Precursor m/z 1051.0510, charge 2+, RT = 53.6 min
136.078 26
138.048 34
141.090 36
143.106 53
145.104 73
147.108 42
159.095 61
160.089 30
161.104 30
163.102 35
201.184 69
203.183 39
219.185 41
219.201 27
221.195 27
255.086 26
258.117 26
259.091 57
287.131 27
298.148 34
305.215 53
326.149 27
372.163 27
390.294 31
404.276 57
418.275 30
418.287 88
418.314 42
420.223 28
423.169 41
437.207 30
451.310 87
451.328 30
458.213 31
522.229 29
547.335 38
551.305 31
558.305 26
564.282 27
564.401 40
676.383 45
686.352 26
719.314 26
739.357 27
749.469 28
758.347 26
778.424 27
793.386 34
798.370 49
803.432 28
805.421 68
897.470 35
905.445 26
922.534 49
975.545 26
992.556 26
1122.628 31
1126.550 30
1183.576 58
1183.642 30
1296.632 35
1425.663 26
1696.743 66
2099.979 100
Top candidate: (+304.21)-IEEELGSAAVYAGANFR (prob. 90%)
Modifications: an iTRAQ 8-plex tag on the N-terminus
Calculated mass: 2100.0794 Da
Precursor error: +3.8 ppm
Bonds covered: 9 of 16
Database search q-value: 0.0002
Taxon: Arachis hypogaea
Residues whose order the peaks leave open: S7-A9, Y11-A12, G13-R17
Ion assignments:
418.287  b1
805.421  b4
1183.576  y12
798.370  y7
676.383  b3
547.335  b2
897.470  y8
390.294  a1
1126.550  y11
564.282  y5
975.545  b6
136.078  immonium Y

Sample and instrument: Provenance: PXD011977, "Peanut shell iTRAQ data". Taxonomy: Arachis hypogaea. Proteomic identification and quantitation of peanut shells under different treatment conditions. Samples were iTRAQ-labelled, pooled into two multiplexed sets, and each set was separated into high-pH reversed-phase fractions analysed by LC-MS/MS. Sample conditions: run type: fraction series; material: shell; extract: high-pH reversed-phase peptide fraction; itraq channels: mixed treatment conditions. The sample was digested using trypsin. The measurements were made on TripleTOF 5600.